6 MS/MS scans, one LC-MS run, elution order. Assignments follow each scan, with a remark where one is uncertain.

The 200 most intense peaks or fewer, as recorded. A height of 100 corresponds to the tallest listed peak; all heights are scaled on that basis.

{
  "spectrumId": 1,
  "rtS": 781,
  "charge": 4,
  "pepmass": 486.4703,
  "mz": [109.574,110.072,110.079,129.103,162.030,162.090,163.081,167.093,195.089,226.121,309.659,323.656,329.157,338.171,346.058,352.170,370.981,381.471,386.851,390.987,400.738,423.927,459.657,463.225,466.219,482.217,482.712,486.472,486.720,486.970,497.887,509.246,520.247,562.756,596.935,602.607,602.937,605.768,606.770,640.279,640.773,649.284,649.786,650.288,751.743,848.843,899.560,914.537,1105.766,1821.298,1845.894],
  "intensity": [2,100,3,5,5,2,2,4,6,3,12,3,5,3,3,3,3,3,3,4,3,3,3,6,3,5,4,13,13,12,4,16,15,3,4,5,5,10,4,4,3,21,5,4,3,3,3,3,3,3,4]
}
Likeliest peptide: HGSGLGHSSSH(+57.02)GQHGSGSGR 0.35
Fragment ions: 110.072 (imm H) | 649.284 (y13²⁺) | 509.246 (b6) | 520.247 (y6) | 486.720 (p⁴⁺+i) | 486.472 (p⁴⁺) | 486.970 (p⁴⁺+2i) | 605.768 (y12²⁺) | 463.225 (y5) | 195.089 (b2) | 602.937 (y19³⁺+i) | 649.786 (y13²⁺+i) | 482.217 (p-NH3⁴⁺) | 329.157 (y7²⁺) | 602.607 (y19³⁺) | 650.288 (y13²⁺+2i) | 167.093 (a2) | 640.279 (y7-NH3) | 497.887 (y15³⁺) | 323.656 (b7²⁺)

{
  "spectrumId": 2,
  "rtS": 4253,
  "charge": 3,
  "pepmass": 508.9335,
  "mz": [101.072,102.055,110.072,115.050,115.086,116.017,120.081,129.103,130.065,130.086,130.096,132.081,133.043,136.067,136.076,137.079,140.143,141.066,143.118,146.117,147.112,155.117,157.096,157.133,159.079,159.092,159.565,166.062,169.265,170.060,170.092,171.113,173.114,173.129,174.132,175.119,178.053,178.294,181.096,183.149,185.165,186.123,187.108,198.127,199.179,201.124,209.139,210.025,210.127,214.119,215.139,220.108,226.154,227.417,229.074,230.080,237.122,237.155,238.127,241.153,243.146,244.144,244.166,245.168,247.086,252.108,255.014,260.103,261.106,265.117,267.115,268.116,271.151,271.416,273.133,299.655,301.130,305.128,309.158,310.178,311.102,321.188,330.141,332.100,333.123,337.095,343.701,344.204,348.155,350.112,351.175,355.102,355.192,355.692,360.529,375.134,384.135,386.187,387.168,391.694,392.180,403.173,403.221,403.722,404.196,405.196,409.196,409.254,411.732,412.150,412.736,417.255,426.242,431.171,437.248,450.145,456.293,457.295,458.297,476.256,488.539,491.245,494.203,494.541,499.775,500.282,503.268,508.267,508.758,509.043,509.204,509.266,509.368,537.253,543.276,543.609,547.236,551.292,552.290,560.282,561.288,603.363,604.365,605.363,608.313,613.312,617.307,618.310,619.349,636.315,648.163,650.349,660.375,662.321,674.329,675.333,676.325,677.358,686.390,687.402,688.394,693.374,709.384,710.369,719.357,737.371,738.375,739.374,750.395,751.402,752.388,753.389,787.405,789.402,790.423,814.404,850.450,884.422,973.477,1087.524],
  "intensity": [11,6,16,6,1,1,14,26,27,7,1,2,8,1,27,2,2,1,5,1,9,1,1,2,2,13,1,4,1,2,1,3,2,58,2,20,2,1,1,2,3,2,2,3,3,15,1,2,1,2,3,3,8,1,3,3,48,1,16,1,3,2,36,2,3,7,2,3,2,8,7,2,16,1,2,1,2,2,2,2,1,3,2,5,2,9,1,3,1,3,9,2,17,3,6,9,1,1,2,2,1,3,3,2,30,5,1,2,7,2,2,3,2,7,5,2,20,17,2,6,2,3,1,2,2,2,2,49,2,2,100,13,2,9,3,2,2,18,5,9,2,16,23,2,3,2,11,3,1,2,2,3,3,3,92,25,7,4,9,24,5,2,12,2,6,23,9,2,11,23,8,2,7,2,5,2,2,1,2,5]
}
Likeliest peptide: TVVHNWLGGGVC(+57.02)PK via the M+1 peak 0.99
Fragment ions: 674.329 (y7) | 173.129 (a2) | 244.166 (y2) | 404.196 (y3) | 129.103 (y1-H2O) | 675.333 (y7+i) | 737.371 (b6) | 551.292 (b5) | 110.072 (imm H) | 201.124 (b2) | 159.092 (imm W) | 617.307 (y6) | 351.175 (internal-VHN) | 738.375 (b6+i) | 147.112 (y1) | 537.253 (internal-VHNW) | 560.282 (y5) | 133.043 (imm C(cam)) | 226.154 (y2-H2O) | 130.086 (y1-NH3) | 787.405 (y8) | 719.357 (b6-H2O) | 405.196 (y3+i) | 437.248 (b4) | 1087.524 (y10) | 618.310 (y6+i) | 662.321 (y12²⁺) | 309.158 (y6²⁺) | 245.168 (y2+i) | 409.254 (a4) | 850.450 (b7) | 973.477 (y9) | 561.288 (y5+i) | 739.374 (b6+2i) | 214.119 (internal-GGV) | 174.132 (a2+i) | 387.168 (y3-NH3) | 503.268 (y4) | 210.127 (b4-H2O²⁺) | 386.187 (y3-H2O)

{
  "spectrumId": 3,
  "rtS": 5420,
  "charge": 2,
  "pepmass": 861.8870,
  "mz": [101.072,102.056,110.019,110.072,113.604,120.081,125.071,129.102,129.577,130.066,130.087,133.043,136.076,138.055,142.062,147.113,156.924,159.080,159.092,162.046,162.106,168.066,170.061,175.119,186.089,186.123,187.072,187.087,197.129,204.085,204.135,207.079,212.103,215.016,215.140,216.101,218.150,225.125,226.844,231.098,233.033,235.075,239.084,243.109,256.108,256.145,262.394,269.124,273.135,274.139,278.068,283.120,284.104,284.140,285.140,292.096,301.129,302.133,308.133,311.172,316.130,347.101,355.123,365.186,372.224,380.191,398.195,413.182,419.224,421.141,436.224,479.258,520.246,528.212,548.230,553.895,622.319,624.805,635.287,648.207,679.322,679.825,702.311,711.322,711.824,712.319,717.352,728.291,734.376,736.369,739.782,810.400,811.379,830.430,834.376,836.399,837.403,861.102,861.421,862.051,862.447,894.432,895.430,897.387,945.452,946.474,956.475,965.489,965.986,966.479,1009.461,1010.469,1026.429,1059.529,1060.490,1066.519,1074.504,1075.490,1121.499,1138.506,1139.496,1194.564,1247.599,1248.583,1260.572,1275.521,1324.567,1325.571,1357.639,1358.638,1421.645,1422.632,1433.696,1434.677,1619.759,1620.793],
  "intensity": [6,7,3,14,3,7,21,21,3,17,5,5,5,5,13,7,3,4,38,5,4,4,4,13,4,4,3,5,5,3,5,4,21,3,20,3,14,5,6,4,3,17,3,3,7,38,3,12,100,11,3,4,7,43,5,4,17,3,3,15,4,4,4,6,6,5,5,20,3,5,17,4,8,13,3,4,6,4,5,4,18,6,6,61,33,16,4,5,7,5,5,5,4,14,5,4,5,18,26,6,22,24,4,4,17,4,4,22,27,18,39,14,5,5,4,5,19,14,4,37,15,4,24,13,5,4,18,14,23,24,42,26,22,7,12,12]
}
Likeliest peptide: NWPWEDGTNSVAM(+15.99)AK via the M+1 peak 0.99
Fragment ions: 273.135 (a2) | 711.322 (y13²⁺) | 1421.645 (y13) | 1009.461 (y10) | 159.092 (imm W) | 1138.506 (y11) | 711.824 (y13²⁺+i) | 894.432 (y9) | 1358.638 (y13-CH4SO+i) | 1357.639 (y13-CH4SO) | 129.102 (y1-H2O) | 413.182 (internal-PWE) | 1074.504 (y11-CH4SO) | 1324.567 (y12) | 679.322 (y13-CH4SO²⁺) | 301.129 (b2) | 436.224 (y4) | 712.319 (y13²⁺+2i) | 1010.469 (y10+i) | 1325.571 (y12+i) | 218.150 (y2) | 528.212 (internal-PWED) | 274.139 (a2+i) | 147.113 (y1) | 102.056 (imm E) | 284.104 (b2-NH3) | 679.825 (y13-CH4SO²⁺+i) | 702.311 (y13-H2O²⁺) | 365.186 (y3) | 622.319 (y6) | 372.224 (y4-CH4SO) | 736.369 (y7) | 130.087 (y1-NH3) | 837.403 (y8) | 895.430 (y9+i) | 283.120 (b2-H2O) | 302.133 (b2+i)

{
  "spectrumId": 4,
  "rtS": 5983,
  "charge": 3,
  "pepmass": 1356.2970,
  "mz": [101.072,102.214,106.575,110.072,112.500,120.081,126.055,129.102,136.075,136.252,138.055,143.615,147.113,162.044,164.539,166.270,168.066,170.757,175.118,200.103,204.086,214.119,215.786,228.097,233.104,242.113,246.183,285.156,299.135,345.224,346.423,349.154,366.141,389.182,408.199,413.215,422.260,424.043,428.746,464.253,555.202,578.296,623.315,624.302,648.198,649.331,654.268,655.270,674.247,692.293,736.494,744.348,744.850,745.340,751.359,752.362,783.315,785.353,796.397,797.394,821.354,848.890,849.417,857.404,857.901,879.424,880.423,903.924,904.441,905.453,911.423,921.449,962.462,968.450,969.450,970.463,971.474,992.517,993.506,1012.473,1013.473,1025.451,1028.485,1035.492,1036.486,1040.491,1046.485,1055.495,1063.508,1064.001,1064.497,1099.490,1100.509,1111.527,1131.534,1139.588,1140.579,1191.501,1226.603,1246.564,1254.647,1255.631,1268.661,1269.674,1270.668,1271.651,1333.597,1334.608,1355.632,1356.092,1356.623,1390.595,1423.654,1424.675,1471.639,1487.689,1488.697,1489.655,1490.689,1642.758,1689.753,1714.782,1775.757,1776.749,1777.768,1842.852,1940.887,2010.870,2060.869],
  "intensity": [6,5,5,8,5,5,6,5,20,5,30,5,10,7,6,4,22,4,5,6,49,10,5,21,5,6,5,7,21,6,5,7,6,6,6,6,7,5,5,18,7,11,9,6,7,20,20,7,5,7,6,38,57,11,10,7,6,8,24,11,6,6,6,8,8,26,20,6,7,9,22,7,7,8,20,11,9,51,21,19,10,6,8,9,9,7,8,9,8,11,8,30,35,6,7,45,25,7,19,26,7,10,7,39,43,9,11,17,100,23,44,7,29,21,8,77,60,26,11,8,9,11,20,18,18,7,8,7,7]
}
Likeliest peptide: GLLHSDQQLFSGGSTN(+0.98)AQVNAYSSNPGSFSTDFANAM(+15.99)VK via the M+2 peak 0.30 / GLLHSDQQLFSGGSTNAQ(+0.98)VNAYSSNPGSFSTDFANAM(+15.99)VK via the M+2 peak 0.25 / GLLHSDQQLFSGGSTNAQVN(+0.98)AYSSNPGSFSTDFANAM(+15.99)VK via the M+2 peak 0.25 / GLLHSDQQLFSGGSTNAQVNAYSSN(+0.98)PGSFSTDFANAM(+15.99)VK via the M+2 peak 0.05
Fragment ions, assuming the first: 1487.689 (y14) | 1488.697 (y14+i) | 744.850 (y14²⁺+i) | 992.517 (b9) | 1139.588 (b10) | 744.348 (y14²⁺) | 1099.490 (y10) | 1246.564 (y11) | 879.424 (b8) | 796.397 (y7) | 911.423 (y8) | 299.135 (internal-SNP) | 880.423 (b8+i) | 1775.757 (y17) | 136.075 (imm Y) | 649.331 (y6) | 1012.473 (y9) | 1226.603 (b11) | 464.253 (y4) | 1776.749 (y17+i) | 1334.608 (y12+i) | 578.296 (y5) | 797.394 (y7+i) | 1064.001 (b21²⁺) | 1714.782 (b17) | 1333.597 (y12) | 1013.473 (y9+i) | 147.113 (y1) | 751.359 (b7) | 623.315 (b6) | 1055.495 (b21-NH3²⁺) | 110.072 (imm H) | 1028.485 (b20²⁺) | 1064.497 (b21²⁺+i) | 1842.852 (b18) | 285.156 (internal-VNA) | 752.362 (b7+i) | 962.462 (b19-H2O²⁺) | 242.113 (internal-PGS) | 389.182 (internal-PGSF) | 848.890 (b17-H2O²⁺) | 413.215 (internal-AQVN) | 101.072 (imm Q) | 246.183 (y2) | 129.102 (y1-H2O) | 120.081 (imm F)

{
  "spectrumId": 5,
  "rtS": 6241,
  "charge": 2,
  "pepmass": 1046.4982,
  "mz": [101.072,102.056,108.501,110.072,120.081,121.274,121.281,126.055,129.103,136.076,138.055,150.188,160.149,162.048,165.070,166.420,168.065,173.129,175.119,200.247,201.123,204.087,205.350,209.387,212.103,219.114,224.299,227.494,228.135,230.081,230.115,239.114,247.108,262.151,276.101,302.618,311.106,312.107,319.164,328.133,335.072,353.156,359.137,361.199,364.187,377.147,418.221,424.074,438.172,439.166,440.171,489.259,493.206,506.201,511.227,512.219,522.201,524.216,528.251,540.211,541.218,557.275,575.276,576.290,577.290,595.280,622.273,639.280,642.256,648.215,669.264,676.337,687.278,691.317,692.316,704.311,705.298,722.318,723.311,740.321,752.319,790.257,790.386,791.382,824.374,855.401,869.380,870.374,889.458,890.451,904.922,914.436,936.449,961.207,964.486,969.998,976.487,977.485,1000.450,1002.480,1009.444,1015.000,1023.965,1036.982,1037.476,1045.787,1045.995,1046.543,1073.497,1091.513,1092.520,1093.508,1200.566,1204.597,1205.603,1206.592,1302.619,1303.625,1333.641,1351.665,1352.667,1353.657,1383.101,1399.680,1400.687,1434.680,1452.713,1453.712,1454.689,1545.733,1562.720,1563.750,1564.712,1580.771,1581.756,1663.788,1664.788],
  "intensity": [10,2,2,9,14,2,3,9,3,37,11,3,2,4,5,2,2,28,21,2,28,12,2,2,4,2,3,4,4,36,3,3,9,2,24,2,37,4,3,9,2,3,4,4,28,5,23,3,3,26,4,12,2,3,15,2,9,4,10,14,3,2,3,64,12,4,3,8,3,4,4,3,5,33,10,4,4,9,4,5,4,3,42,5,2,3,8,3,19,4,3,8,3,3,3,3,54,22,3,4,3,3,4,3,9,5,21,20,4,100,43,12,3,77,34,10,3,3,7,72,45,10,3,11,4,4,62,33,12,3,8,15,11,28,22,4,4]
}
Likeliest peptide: TVYMQTYIDSVVDSAGWR via the M+1 peak 0.99
Fragment ions: 1091.513 (y10) | 1204.597 (y11) | 576.290 (y5) | 976.487 (y9) | 1092.520 (y10+i) | 790.386 (y7) | 136.076 (imm Y) | 1205.603 (y11+i) | 691.317 (y6) | 201.123 (b2) | 173.129 (a2) | 364.187 (b3) | 418.221 (y3) | 977.485 (y9+i) | 175.119 (y1) | 1045.995 (p²⁺) | 889.458 (y8) | 577.290 (y5+i) | 489.259 (y4) | 101.072 (imm Q) | 692.316 (y6+i) | 1037.476 (p-NH3²⁺) | 869.380 (b7-H2O) | 524.216 (internal-YMQT) | 1073.497 (y10-H2O) | 361.199 (y2) | 212.103 (internal-QT-H2O) | 230.115 (internal-QT) | 855.401 (y15-H2O²⁺)

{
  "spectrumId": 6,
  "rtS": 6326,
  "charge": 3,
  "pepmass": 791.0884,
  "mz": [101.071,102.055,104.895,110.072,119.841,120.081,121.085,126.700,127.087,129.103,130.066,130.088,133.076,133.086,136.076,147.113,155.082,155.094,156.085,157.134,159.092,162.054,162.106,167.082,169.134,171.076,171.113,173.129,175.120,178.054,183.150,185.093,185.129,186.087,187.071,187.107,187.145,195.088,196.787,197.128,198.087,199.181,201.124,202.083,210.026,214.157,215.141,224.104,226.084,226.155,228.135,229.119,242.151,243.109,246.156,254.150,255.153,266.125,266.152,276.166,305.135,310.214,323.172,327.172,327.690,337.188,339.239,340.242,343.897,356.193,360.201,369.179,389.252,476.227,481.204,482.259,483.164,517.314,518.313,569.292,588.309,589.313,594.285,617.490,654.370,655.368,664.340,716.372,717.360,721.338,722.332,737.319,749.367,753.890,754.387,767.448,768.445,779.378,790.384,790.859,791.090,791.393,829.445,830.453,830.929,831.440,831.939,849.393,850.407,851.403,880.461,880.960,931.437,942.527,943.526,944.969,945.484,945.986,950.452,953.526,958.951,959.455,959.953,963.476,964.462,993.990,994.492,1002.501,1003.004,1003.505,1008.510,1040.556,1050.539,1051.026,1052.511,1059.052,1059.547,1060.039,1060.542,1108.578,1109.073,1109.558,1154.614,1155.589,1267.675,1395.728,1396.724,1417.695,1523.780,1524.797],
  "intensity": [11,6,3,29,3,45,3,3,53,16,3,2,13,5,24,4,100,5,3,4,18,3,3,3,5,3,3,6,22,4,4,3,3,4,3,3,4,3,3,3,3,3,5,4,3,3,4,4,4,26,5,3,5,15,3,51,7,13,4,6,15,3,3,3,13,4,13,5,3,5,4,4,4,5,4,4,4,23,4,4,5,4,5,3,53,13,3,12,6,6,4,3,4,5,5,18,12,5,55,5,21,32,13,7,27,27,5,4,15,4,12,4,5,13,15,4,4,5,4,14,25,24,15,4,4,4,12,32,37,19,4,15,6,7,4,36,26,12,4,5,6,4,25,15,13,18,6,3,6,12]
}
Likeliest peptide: GPVIDEVHQQINSWIHQITR via the M+1 peak 0.99
Fragment ions: 155.082 (b2) | 127.087 (a2) | 654.370 (y5) | 254.150 (b3) | 1003.004 (y16²⁺+i) | 1059.052 (y17²⁺) | 1002.501 (y16²⁺) | 110.072 (imm H) | 830.929 (y13²⁺) | 1059.547 (y17²⁺+i) | 226.155 (a3) | 1154.614 (y9) | 517.314 (y4) | 175.120 (y1) | 1003.505 (y16²⁺+2i) | 767.448 (y6) | 159.092 (imm W) | 1395.728 (y11) | 850.407 (b15-NH3²⁺) | 1040.556 (y8) | 953.526 (y7) | 655.368 (y5+i) | 266.125 (internal-HQ) | 1267.675 (y10) | 327.690 (y5²⁺) | 1524.797 (y12+i) | 768.445 (y6+i) | 880.461 (y14²⁺) | 994.492 (y16-NH3²⁺+i) | 101.071 (imm Q) | 255.153 (b3+i) | 102.055 (imm E) | 1396.724 (y11+i) | 1050.539 (y17-NH3²⁺) | 1109.073 (y18²⁺+i) | 1523.780 (y12) | 276.166 (y2) | 169.134 (internal-PV-CO) | 242.151 (internal-QI) | 1108.578 (y18²⁺) | 753.890 (y12-NH3²⁺) | 228.135 (internal-IN) | 201.124 (internal-ID-CO) | 754.387 (y12-NH3²⁺+i) | 356.193 (internal-QIN) | 481.204 (internal-DEVH) | 569.292 (y9-NH3²⁺) | 993.990 (y16-NH3²⁺) | 880.960 (y14²⁺+i) | 518.313 (y4+i) | 202.083 (internal-NS) | 482.259 (b5) | 389.252 (y3) | 1417.695 (b13) | 156.085 (b2+i) | 197.128 (internal-PV) | 229.119 (internal-ID) | 310.214 (internal-PVI)

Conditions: The analysed material came from Rosa x damascena. Sample details: material: stem cell-derived exosome; extract: SDS-PAGE in-gel tryptic digest. The sample was digested using trypsin. Instrument used: Q Exactive.